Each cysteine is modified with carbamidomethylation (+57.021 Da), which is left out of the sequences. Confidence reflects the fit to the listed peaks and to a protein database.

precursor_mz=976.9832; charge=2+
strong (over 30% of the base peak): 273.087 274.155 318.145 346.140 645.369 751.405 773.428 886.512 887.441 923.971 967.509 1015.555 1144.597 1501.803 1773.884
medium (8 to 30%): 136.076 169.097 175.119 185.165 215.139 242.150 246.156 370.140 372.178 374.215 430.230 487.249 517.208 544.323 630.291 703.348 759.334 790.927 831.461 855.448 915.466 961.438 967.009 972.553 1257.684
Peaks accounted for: 175.119: y1, 246.156: y2, 372.178: LEE internal, 374.215: y3, 544.323: y5, 645.369: y6, 751.405: y13(2+), 773.428: y7, 886.512: y8, 1015.555: y9, 1144.597: y10, 1257.684: y11, 1501.803: y13
Proposed peptides: {"(+42.01)-M(+15.99)FDPFLEELQTGIQAR": "90%"}
Monoisotopic mass: 1951.9350 Da | Cleavages seen: 11 of 15 | Observed mass: 1951.952 Da

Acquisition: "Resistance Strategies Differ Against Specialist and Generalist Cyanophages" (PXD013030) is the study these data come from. The sample: organism: Synechococcus; treatment: cyanophage infection. Digestion of the proteins employed trypsin. MS instrument: Q Exactive | fragmentation: HCD.